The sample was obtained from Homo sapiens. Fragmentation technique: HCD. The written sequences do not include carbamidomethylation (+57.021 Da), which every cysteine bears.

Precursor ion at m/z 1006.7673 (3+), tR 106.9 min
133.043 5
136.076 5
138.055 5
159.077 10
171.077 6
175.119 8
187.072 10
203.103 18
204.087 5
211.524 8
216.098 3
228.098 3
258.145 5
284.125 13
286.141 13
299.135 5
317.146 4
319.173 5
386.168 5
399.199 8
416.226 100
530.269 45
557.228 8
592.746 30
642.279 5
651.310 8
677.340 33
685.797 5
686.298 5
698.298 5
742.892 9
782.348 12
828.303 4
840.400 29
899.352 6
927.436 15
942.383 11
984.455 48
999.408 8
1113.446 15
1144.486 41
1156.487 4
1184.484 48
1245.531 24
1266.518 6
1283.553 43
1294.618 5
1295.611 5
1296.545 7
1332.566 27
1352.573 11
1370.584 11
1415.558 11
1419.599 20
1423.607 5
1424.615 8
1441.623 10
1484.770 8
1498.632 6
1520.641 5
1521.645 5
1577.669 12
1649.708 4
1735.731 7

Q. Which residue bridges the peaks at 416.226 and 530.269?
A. The step is 114.043; asparagine (N) has residue mass 114.043 and matches it.

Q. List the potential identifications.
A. DAVIN(+0.98)HMCGNAVSAGTSSTCGSYFNPGSR
Probability: 0.99

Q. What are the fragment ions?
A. 175.12 = y1 | 319.17 = y3 | 416.23 = y4 | 530.27 = y5 | 677.34 = y6 | 840.40 = y7 | 927.44 = y8 | 984.46 = y9 | 1144.49 = y10 | 1245.53 = y11 | 1332.57 = y12 | 1419.60 = y13 | 1520.64 = y14 | 1577.67 = y15 | 1735.73 = y17 | 187.07 = b2 | 286.14 = b3 | 651.31 = b6 | 782.35 = b7 | 942.38 = b8 | 999.41 = b9 | 1113.45 = b10 | 557.23 = b10++ | 1184.48 = b11 | 592.75 = b11++ | 1283.55 = b12 | 642.28 = b12++ | 1370.58 = b13 | 685.80 = b13++ | 1441.62 = b14 | 1498.63 = b15 | 399.20 = y4-NH3 | 1266.52 = b12-NH3 | 1352.57 = b13-H2O | 1423.61 = b14-H2O | 159.08 = a2 | 258.15 = a3 | 1156.49 = a11 | 216.10 = SAG internal | 317.15 = SAGT internal | 133.04 = immonium C(cam) | 136.08 = immonium Y | 686.30 = b13++ isotope | 1424.62 = b14-H2O isotope | 1521.65 = y14 isotope